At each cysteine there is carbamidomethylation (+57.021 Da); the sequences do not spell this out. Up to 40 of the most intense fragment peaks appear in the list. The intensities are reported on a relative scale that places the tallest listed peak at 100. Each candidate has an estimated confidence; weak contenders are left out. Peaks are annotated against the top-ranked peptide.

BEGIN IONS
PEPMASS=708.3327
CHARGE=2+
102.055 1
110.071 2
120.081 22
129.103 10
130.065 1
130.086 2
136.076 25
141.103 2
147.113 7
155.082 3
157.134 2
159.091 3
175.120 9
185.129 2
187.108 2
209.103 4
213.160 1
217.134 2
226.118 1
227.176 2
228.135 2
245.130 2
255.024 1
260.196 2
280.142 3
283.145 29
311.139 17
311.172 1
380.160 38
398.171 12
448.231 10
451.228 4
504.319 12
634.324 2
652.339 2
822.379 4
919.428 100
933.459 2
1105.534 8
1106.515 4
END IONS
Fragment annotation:
F immonium: 120.081
Y immonium: 136.076
int. PG: 155.082
W immonium: 159.091
y1: 175.120
int. SV: 187.108
a2: 283.145
b2: 311.139
b3-H2O: 380.160
b3: 398.171
y3: 448.231
y7: 822.379
y8: 919.428
y10: 1105.534
Top hit: FYSVPGTTDWSR
Assignment confidence: very strong
Other candidates: -
Molecular formula: C65H90N16O20
Monoisotopic mass: 1414.6517 Da
Error: -0.6 ppm
Bond coverage: 6 of 11
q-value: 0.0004
Protein match: Rib72 protein-like protein (Tb10.6k15.2920, Q38AJ5)
Position in protein: 699-710

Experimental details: Source organism: Trypanosoma brucei. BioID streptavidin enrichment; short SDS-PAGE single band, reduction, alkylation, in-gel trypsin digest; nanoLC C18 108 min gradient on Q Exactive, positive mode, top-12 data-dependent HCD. Proteolysis: trypsin. Mass spectrometer: Q Exactive. Fragment peaks have been charge-reduced to 1+ wherever their charge could be determined.